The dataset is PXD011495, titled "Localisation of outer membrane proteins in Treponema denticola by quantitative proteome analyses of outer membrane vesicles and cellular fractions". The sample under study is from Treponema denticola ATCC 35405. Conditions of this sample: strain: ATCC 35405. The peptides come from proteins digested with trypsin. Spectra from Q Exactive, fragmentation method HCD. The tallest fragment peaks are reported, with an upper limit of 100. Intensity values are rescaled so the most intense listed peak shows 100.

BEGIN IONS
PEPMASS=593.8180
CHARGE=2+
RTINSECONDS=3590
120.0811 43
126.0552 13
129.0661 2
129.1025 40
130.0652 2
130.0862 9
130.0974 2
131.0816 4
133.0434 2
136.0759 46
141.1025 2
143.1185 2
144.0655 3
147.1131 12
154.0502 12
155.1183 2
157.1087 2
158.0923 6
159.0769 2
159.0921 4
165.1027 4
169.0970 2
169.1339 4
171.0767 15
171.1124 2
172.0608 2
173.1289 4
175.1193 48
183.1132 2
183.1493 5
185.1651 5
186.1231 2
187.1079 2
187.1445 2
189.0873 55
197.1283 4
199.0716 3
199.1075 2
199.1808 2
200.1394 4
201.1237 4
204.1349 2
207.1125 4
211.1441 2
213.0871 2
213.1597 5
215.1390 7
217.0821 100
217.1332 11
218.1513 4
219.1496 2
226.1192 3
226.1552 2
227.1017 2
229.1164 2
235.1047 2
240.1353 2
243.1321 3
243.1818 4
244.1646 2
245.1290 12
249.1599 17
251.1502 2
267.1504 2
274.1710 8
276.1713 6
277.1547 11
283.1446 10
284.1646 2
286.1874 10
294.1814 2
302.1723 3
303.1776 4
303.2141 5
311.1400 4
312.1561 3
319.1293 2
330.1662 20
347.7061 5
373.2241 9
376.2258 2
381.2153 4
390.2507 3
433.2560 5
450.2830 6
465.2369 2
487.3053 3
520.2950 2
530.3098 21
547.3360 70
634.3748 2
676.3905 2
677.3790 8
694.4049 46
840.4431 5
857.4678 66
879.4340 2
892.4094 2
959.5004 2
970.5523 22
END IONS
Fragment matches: 175.1193 y1+ +R, 303.2141 y2+ +K, 450.2830 y3+ +F, 547.3360 y4+ +P, 274.1710 y4++, 694.4049 y5+ +F, 347.7061 y5++, 857.4678 y6+ +Y, 970.5523 y7+ +I, 217.0821 b2+ +SE, 330.1662 b3+ +I, 157.1087 y1-H2O+, 158.0923 y1-NH3+, 286.1874 y2-NH3+, 433.2560 y3-NH3+, 530.3098 y4-NH3+, 677.3790 y5-NH3+, 840.4431 y6-NH3+, 199.0716 b2-H2O+, 312.1561 b3-H2O+, 189.0873 a2+, 302.1723 a3+, 215.1390 int. EI-CO, 217.1332 int. FP-CO, 243.1321 int. EI, 245.1290 int. FP, 249.1599 int. IY-CO, 276.1713 int. FK, 277.1547 int. IY, 283.1446 int. YF-CO, 311.1400 int. YF, 373.2241 int. PFK, 520.2950 int. FPFK, 120.0811 Imm-F, 136.0759 Imm-Y
Sequence: SEIYFPFKR
Probability correct: 99%
Calculated mass: 1185.6182 Da; Precursor mass error: +2.7 ppm; Intensity explained: 73%; Bond coverage: 7 of 8; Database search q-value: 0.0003; Protein: Histidine--tRNA ligase (hisS, P60920); Residues: 96-104; Neutral mass: 1185.621 Da; Order not shown by the fragments: S1-E2